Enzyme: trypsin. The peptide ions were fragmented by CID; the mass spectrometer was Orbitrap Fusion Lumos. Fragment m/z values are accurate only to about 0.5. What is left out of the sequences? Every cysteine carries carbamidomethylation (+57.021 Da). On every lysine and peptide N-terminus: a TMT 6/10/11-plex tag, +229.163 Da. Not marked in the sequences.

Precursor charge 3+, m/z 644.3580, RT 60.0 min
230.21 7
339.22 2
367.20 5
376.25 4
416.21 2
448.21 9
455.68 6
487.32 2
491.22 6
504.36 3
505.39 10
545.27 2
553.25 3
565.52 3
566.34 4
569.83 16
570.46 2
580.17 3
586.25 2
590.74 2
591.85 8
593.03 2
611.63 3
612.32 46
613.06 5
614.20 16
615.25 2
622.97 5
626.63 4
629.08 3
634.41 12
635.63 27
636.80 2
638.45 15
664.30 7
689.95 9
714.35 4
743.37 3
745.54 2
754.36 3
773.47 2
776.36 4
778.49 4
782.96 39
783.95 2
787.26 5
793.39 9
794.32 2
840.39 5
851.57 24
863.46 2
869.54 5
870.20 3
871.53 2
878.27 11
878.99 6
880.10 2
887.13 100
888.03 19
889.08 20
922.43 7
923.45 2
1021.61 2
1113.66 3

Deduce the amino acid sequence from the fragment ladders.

The precursor is at m/z 644.3580, its charge is 3+, and its neutral mass is 1930.052 Da.

y ions in order from the C-terminus, measured from water plus a proton (19.018):
y1 376.25: +357.23 = K(+229.16)
y2 504.36: +128.11 = Q
y3 664.30: +159.94 = C(+57.02)
y4 793.39: +129.09 = E
y5 922.43: +129.04 = E
y6 1021.61: +99.18 = V
Step from the final y ion to the whole peptide (MH+): 909.45 = a stretch of undetermined residues

For the b series, read from the N-terminus and start from a proton (1.007):
b1 367.20: +366.19 = H with the terminal +229.16
b(n) 553.25: +186.05 = possibly W, or A + D, or E + G, or S + V (order not shown)

The complement of y 1021.61 lies 357.21 from b 553.25: K(+229.16)

Together the steps give H<186.05>KVEECQK, with each open stretch written as its mass.

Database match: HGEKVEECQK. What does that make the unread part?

- GE: calculated 186.064, observed 186.05
Calculated mass 1930.055 Da; observed 1930.052 Da.

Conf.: 0.99
Assignments:
y1: 376.25
y2: 504.36
y3: 664.30
y4: 793.39
y5: 922.43
y6: 1021.61
y7++: 689.95
y8++: 754.36
y9++: 782.96
b1: 367.20
b3: 553.25
b5++: 505.39
b6++: 569.83
b7++: 634.41
b8++: 714.35
b9++: 778.49
y2-NH3: 487.32
y4-NH3: 776.36
precursor-H2O+++: 638.45
y4 M+1: 794.32
y5 M+1: 923.45